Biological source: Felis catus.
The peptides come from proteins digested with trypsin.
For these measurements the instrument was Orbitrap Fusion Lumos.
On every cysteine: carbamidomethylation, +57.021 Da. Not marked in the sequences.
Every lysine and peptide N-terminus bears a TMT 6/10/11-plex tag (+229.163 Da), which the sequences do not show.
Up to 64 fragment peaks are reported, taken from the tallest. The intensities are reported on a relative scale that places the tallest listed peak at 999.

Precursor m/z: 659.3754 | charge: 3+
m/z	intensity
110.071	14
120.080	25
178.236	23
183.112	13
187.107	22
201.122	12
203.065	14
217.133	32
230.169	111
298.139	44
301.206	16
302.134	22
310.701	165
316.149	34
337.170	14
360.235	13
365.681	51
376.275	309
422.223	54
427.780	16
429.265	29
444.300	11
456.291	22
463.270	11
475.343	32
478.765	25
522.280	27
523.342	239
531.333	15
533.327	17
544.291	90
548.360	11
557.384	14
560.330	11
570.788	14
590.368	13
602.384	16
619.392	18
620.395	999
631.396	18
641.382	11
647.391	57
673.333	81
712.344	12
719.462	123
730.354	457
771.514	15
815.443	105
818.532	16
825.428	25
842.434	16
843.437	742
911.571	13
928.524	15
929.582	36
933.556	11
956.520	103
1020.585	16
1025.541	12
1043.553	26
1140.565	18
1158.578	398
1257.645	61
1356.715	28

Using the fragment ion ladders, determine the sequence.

Precursor (3+) at m/z 659.3754: neutral mass 1975.104 Da.

y series, C-terminal residue first, counted from water plus a proton (19.018):
y1 376.275: +357.257 = K(+229.16)
y2 523.342: +147.067 = F
y3 620.395: +97.053 = P
y4 719.462: +99.067 = V
y5 818.532: +99.070 = V
y6 933.556: +115.024 = D
y7 1020.585: +87.029 = S
The last y ion falls 955.53 short of MH+, which corresponds to a stretch that the mass alone does not identify

b ions: N-terminus first, starting mass one proton (1.007):
b1 301.206: +300.199 = A with the terminal +229.16
b2 429.265: +128.059 = Q
b3 544.291: +115.026 = D
b4 673.333: +129.042 = E
b5 730.354: +57.021 = G
b6 843.437: +113.083 = L/I
b7 956.520: +113.083 = L/I
b8 1043.553: +87.033 = S
b9 1158.578: +115.025 = D
b10 1257.645: +99.067 = V
b11 1356.715: +99.070 = V
Subtracting water and the last b ion from MH+: 601.39 = a stretch that the mass alone does not identify

AQDEGLLSDVVPFK, calculated mass 1975.103 Da, is the peptide that was matched. The mass differences alone cannot distinguish L from I.

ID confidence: 99%
Ions assigned: {"120.080": "immonium F", "183.112": "int LS-H2O", "201.122": "int LS", "203.065": "int SD", "230.169": "intact tag", "298.139": "int LSD-H2O", "301.206": "b1", "302.134": "int SDV", "310.701": "y3^2", "316.149": "int LSD", "360.235": "y4^2", "376.275": "y1", "429.265": "b2", "523.342": "y2", "544.291": "b3", "602.384": "y3-H2O", "620.395": "y3", "673.333": "b4", "712.344": "b5-H2O", "719.462": "y4", "730.354": "b5", "815.443": "a6", "818.532": "y5", "825.428": "b6-H2O", "843.437": "b6", "928.524": "a7", "933.556": "y6", "956.520": "b7", "1020.585": "y7", "1025.541": "b8-H2O", "1043.553": "b8", "1140.565": "b9-H2O", "1158.578": "b9", "1257.645": "b10", "1356.715": "b11"}